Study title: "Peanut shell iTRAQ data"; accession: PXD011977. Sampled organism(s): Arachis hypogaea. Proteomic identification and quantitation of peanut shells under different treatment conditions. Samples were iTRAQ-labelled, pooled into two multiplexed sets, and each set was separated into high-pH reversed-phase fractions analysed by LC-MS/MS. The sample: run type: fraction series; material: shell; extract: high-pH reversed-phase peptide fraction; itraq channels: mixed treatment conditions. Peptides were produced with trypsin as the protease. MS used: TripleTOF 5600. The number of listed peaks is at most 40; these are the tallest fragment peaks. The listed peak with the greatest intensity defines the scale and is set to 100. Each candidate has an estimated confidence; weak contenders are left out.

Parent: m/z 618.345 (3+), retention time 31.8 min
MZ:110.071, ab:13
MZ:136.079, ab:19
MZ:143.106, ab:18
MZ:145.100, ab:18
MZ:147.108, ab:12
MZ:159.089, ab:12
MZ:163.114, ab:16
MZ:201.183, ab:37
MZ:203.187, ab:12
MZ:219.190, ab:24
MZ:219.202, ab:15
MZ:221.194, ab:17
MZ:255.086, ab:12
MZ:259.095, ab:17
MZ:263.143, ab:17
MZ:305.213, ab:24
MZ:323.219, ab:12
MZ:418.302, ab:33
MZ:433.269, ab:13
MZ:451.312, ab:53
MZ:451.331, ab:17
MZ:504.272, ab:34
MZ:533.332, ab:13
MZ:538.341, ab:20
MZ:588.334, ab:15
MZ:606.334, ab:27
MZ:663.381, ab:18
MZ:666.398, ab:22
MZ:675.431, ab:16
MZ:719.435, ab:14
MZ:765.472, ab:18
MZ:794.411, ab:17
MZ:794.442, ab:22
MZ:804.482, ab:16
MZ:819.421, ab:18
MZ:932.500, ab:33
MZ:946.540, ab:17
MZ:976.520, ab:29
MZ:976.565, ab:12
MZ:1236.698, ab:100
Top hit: [iTRAQ8plex]-VSALEAAIN[Deamidated]GGNK[iTRAQ8plex]
Certainty: possible
Not ruled out: [iTRAQ8plex]-VSALEAAINGGN[Deamidated]K[iTRAQ8plex] (unlikely)
Positional isomers that this scan does not fully resolve.
Measured neutral mass: 1852.013 Da
Fragment assignments (best match): 305.213: whole tag, 451.312: y1, 675.431: b4, 794.442: y5, 804.482: b5, 946.540: b7